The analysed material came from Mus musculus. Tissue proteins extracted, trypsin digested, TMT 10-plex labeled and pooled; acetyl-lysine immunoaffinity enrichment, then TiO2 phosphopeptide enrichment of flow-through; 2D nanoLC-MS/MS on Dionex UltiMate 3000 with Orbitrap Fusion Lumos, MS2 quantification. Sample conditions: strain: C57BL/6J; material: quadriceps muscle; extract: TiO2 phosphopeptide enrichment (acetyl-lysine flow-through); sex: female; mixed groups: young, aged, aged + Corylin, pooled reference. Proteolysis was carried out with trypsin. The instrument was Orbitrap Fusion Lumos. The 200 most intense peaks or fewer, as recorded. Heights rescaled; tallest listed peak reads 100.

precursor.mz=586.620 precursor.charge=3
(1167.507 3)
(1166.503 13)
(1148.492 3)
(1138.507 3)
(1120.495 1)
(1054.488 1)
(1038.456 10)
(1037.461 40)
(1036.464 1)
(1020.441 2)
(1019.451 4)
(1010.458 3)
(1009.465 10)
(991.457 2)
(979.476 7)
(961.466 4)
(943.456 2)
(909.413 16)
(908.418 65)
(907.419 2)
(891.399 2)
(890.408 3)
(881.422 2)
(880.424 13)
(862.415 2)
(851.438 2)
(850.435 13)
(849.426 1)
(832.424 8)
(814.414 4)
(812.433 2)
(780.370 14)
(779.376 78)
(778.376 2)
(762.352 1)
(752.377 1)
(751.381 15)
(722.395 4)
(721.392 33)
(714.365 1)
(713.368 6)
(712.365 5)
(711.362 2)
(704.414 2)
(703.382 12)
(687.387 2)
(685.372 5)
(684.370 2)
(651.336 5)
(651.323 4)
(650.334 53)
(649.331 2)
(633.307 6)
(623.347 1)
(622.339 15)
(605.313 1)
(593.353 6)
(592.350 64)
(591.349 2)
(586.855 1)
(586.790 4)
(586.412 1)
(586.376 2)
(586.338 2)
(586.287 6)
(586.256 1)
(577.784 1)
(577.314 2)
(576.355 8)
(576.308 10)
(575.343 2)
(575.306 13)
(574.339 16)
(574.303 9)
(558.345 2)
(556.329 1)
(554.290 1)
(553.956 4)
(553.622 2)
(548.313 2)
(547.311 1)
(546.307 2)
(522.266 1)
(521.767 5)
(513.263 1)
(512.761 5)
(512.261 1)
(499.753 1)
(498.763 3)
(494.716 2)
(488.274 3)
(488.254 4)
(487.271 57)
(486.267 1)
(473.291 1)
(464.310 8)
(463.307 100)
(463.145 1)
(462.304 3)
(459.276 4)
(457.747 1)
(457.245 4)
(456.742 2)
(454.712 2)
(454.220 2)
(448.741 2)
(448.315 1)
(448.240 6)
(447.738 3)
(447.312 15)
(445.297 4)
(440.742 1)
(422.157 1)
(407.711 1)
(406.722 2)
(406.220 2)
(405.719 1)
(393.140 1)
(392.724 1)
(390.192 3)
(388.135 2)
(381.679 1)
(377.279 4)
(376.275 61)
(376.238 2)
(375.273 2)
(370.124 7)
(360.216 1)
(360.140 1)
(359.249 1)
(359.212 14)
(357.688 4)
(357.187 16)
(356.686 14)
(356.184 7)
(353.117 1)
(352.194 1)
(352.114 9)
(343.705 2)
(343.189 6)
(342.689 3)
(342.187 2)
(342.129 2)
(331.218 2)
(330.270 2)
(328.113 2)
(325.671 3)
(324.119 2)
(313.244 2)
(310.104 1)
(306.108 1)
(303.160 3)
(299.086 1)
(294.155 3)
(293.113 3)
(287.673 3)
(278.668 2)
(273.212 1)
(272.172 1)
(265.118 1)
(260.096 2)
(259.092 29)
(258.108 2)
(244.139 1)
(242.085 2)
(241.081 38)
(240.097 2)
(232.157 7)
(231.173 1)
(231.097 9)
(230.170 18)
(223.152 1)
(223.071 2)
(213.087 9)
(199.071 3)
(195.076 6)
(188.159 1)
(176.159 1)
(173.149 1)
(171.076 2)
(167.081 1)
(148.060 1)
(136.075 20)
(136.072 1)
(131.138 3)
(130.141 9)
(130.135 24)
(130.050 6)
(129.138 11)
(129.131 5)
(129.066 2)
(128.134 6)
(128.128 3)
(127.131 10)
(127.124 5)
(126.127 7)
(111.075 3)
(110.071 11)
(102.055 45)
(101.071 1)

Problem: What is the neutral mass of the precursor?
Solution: Applying (m/z − 1.00728) × 3 yields 1756.838 Da.

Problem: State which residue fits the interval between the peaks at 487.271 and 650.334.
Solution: That is a gap of 163.063, so it matches tyrosine (Y) (residue mass 163.063).

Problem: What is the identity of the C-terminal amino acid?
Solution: Lysine (K).

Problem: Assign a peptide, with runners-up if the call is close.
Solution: (tmt)-EQYEEEQ(deam)ESK(tmt)
Posterior probability: 99%

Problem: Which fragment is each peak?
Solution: y1 (376.275), y2 (463.307), y2²⁺ (232.157), y3 (592.350), y4 (721.392), y5 (850.435), y6 (979.476), b1 (359.212), b2 (487.271), b3 (650.334), b4 (779.376), b5 (908.418), b6 (1037.461), b7 (1166.503), y1-NH3 (359.249), y2-H2O (445.297), y2-H2O²⁺ (223.152), y3-H2O (574.339), y3-H2O²⁺ (287.673), y4-H2O (703.382), y4-H2O²⁺ (352.194), y5-H2O (832.424), y6-H2O (961.466), b3-NH3 (633.307), b4-NH3 (762.352), b5-H2O (890.408), b5-NH3 (891.399), b6-H2O (1019.451), b6-NH3 (1020.441), b7-H2O (1148.492), a1 (331.218), a2 (459.276), a3 (622.339), a4 (751.381), a5 (880.424), a6 (1009.465), a7 (1138.507), int. EE-CO (231.097), int. EE-H2O (241.081), int. EE (259.092), int. YE-CO (265.118), int. YE (293.113), int. EEE-H2O (370.124), int. EEE (388.135), int. YEE (422.157), imm(Q) (101.071), imm(E) (102.055), imm(Y) (136.075), cleaved tag (230.170), reporter ion (126.127), reporter ion (127.124), reporter ion (127.131), reporter ion (128.128), reporter ion (128.134), reporter ion (129.131), reporter ion (129.138), reporter ion (130.135), reporter ion (130.141), reporter ion (131.138), cleaved tag M+1 (231.173), int. EE-H2O M+1 (242.085), int. EE M+1 (260.096), b1 M+1 (360.216), y1 M+1 (377.279), y2 M+1 (464.310), b2 M+1 (488.274), y3-H2O M+1 (575.343), y3 M+1 (593.353), a3 M+1 (623.347), b3 M+1 (651.336), y4 M+1 (722.395), y5 M+1 (851.438), a5 M+1 (881.422), b6 M+1 (1038.456), b7 M+1 (1167.507)